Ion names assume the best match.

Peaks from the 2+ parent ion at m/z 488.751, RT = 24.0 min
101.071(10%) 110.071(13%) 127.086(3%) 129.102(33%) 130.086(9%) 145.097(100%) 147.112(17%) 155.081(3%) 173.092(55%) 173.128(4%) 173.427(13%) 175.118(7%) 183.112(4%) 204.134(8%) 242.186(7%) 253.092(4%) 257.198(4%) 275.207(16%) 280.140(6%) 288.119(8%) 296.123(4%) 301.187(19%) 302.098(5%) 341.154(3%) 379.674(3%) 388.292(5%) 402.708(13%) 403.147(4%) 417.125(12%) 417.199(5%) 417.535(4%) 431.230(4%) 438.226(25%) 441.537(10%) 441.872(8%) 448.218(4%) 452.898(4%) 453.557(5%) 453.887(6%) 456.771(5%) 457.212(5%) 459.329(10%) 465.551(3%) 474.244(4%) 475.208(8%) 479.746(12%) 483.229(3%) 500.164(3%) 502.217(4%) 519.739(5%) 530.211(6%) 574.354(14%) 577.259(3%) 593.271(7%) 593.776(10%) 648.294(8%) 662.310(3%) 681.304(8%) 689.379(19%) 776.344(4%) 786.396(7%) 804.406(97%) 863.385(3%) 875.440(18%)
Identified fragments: {"145.097": "a_2", "804.406": "y_7", "173.092": "b_2", "129.102": "y_1-H2O", "438.226": "y_8++", "689.379": "y_6", "875.440": "y_8", "147.112": "y_1", "275.207": "y_2", "574.354": "y_5", "402.708": "y_7++", "417.125": "ADDD internal", "479.746": "prec-H2O++", "459.329": "y_4", "130.086": "y_1-NH3", "288.119": "b_3", "786.396": "y_7-H2O", "242.186": "LK internal", "302.098": "ADD internal", "388.292": "y_3", "257.198": "y_2-H2O", "403.147": "b_4", "500.164": "b_5-H2O", "155.081": "b_2-H2O"}
Sequences that fit:
#1 TADDDALKK [very strong, 99%]
Mods: none | Intensity explained: 67% | Bond coverage: 8 of 8 | Protein's organism: [Clostridium] asparagiforme | Order taken from the database: none

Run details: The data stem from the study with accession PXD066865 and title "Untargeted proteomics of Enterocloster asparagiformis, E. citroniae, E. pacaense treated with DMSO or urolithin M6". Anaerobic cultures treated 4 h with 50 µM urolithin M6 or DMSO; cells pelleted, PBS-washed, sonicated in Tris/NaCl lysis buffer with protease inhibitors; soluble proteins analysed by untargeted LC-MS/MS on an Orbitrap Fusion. The peptides come from proteins digested with trypsin. The mass spectrometer was Orbitrap Fusion.